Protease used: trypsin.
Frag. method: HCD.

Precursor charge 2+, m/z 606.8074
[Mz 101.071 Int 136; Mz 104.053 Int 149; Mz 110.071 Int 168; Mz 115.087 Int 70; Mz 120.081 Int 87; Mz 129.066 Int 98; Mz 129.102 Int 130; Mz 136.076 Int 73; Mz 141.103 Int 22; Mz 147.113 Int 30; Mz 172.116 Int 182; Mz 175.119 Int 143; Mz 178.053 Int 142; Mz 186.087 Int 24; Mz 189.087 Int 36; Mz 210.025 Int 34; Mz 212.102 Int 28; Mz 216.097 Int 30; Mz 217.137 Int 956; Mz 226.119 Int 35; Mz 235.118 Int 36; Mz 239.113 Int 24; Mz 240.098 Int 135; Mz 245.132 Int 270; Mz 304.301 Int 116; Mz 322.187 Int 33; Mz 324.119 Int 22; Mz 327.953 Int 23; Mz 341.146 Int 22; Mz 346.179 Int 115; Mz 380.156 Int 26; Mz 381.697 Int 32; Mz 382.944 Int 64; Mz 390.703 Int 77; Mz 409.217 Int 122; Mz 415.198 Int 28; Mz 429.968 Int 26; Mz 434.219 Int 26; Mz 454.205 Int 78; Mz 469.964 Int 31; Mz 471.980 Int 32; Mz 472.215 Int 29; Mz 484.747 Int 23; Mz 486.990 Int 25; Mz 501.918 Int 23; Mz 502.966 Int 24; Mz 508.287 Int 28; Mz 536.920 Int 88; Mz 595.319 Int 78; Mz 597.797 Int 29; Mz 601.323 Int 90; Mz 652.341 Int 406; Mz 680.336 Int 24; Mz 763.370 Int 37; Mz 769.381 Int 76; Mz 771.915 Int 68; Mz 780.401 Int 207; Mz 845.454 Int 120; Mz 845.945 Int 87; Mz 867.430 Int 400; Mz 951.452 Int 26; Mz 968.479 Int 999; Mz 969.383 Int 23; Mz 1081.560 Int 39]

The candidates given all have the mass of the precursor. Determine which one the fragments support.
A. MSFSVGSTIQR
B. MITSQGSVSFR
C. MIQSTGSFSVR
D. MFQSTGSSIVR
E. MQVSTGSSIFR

Option B: MITSQGSVSFR.

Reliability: confident, 99%
What each peak is: y(1) 175.119, y(2) 322.187, y(3) 409.217, y(4) 508.287, y(5) 595.319, y(6) 652.341, y(7) 780.401, y(7)++ 390.703, y(8) 867.430, y(8)++ 434.219, y(9) 968.479, y(9)++ 484.747, y(10) 1081.560, b(2) 245.132, b(3) 346.179, y(7)-NH3 763.370, y(7)-H2O++ 381.697, y(9)-NH3 951.452, b(4)-H2O 415.198, a(2) 217.137, prec-H2O++ 597.797, int. QG 186.087, int. TS 189.087, int. SQ 216.097, imm(Q) 101.071, imm(M) 104.053, imm(F) 120.081